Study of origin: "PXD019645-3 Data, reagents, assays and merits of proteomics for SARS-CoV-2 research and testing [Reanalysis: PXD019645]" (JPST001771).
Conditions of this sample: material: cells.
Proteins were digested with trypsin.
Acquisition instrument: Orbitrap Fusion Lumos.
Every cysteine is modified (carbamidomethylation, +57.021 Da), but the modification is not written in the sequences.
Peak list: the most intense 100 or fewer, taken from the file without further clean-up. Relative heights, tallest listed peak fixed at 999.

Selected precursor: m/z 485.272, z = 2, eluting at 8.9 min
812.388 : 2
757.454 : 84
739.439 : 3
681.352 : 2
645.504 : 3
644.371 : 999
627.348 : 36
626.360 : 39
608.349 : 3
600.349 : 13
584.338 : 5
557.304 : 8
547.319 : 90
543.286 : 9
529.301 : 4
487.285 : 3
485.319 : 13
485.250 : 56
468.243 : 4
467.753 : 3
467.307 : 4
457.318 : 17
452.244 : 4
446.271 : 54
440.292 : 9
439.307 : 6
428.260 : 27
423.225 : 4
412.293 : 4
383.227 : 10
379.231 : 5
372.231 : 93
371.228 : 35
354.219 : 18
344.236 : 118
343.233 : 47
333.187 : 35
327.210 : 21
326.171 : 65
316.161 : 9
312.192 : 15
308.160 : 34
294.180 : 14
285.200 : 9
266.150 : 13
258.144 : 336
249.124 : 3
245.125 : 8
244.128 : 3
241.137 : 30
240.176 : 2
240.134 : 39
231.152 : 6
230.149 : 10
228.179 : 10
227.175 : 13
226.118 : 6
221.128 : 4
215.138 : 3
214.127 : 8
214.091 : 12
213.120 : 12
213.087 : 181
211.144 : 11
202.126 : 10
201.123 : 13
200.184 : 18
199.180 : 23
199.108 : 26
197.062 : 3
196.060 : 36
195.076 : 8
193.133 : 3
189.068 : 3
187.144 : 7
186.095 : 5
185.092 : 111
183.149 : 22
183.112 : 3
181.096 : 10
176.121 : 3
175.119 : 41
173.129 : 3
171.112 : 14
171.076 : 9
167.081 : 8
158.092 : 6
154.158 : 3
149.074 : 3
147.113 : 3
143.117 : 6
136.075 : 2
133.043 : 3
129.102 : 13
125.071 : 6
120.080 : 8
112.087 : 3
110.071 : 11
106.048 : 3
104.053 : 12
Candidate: DPLPTIASR
Conf.: confident
Modifications: none; Molecular formula: C42H72N12O14; Calculated monoisotopic mass: 968.5291 Da; Bonds covered: 6 of 8; Neutral mass: 968.529 Da; Residues whose order the peaks leave open: D1-P2, A7-S8
Peak identities: 112.09 -> Imm-R-NH3; 158.09 -> y(1)-NH3+; 171.11 -> internal PT-CO; 175.12 -> y(1)+; 176.12 -> y(1)+ isotope; 181.10 -> internal PT-H2O; 183.15 -> internal PL-CO; 185.09 -> a(2)+; 186.10 -> a(2)+ isotope; 187.14 -> internal TI-CO; 195.08 -> b(2)-H2O+; 199.11 -> internal PT; 211.14 -> internal PL; 213.09 -> b(2)+; 214.09 -> b(2)+ isotope; 215.14 -> internal TI; 245.13 -> y(2)-NH3+; 294.18 -> internal LPT-H2O; 308.16 -> b(3)-H2O+; 312.19 -> internal LPT; 316.16 -> y(3)-NH3+; 326.17 -> b(3)+; 333.19 -> y(3)+; 379.23 -> y(7)++; 383.23 -> internal PTIA; 423.23 -> b(4)+; 428.26 -> y(4)-H2O+; 446.27 -> y(4)+; 547.32 -> y(5)+; 626.36 -> y(6)-H2O+; 627.35 -> y(6)-NH3+; 644.37 -> y(6)+; 739.44 -> y(7)-H2O+; 757.45 -> y(7)+